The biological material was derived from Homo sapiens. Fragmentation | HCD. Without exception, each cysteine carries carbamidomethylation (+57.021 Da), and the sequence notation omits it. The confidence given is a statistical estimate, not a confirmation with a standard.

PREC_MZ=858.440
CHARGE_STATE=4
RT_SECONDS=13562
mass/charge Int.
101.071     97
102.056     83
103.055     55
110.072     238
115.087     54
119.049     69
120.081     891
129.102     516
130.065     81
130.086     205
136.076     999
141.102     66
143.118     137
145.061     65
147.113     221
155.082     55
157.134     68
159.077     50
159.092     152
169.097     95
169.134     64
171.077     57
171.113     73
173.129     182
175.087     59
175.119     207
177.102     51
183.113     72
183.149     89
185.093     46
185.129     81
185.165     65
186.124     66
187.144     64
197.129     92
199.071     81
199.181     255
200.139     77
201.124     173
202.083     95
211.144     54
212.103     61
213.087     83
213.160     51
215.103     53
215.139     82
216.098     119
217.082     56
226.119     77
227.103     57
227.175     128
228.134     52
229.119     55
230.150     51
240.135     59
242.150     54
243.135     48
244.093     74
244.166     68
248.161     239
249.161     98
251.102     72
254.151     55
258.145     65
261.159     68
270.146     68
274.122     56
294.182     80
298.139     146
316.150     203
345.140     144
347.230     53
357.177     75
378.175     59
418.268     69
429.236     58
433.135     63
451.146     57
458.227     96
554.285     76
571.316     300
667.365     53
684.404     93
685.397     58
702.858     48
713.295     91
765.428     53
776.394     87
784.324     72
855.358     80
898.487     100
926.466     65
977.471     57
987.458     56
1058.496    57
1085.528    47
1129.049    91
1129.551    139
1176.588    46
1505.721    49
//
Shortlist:
1. LITNEIVDYISGGGFSNVFPRPSYQEEAVTK (fairly high)
Modified residues: none; Formula: C155H236N38O50; Matched intensity: 51%; Cleavages seen: 12 of 30; Taxon: Homo sapiens; Stretches of unproven order: T3-E5, I6-D8, Y9-I10, G12-F15, S16-V18, P20-E27
Fragment matches:
y1: 147.113
y2: 248.161
y3: 347.230
y4: 418.268
y12 2+: 702.858
y13 2+: 776.394
y16 2+: 926.466
y20 2+: 1085.528
y21 2+: 1129.049
b2: 227.175
b5: 571.316
b8: 898.487
y1-H2O: 129.102
y1-NH3: 130.086
y2-H2O: 230.150
y4-NH3 2+: 201.124
y22-H2O 2+: 1176.588
b5-NH3: 554.285
b6-NH3: 667.365
a2: 199.181
internal SGG: 202.083
internal ISG-H2O: 240.135
internal ISG: 258.145
internal TNE: 345.140
internal NEI: 357.177
internal ITNE: 458.227
immonium Q: 101.071
immonium E: 102.056
immonium F: 120.081
immonium Y: 136.076
y21 2+ iso1: 1129.551